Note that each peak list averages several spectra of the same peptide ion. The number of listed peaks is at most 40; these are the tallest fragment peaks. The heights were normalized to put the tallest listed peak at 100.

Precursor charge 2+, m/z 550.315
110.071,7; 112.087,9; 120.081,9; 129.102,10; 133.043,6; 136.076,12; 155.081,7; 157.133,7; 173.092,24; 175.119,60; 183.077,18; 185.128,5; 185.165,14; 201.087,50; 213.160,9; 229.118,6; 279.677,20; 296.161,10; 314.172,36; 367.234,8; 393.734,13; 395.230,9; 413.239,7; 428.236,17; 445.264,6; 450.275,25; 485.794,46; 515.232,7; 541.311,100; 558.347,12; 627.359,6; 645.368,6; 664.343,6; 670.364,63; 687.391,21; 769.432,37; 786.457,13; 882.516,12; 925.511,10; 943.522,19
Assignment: EALVEINRR
Match confidence: 99%
Modifications: none
Chemical formula: C46H82N16O15
Monoisotopic mass: 1098.6146 Da
Matched intensity: 82%
Cleavages seen: 7 of 8
Organism: Homo sapiens
Peak annotations: y1 = 175.12, y3 = 445.26, y4 = 558.35, y4++ = 279.68, y5 = 687.39, y6 = 786.46, y6++ = 393.73, y7++ = 450.28, y8++ = 485.79, b2 = 201.09, b3 = 314.17, b4 = 413.24, b8 = 925.51, y3-NH3 = 428.24, y5-NH3 = 670.36, y7-NH3 = 882.52, b2-H2O = 183.08, b3-H2O = 296.16, b4-H2O = 395.23, a2 = 173.09, precursor-H2O++ = 541.31, int AL-CO = 157.13, int AL = 185.13, int LV-CO = 185.17, int LV = 213.16, int VE = 229.12, imm(R-NH3) = 112.09

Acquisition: The biological source of the sample is Homo sapiens. The technique used to fragment the peptides was HCD.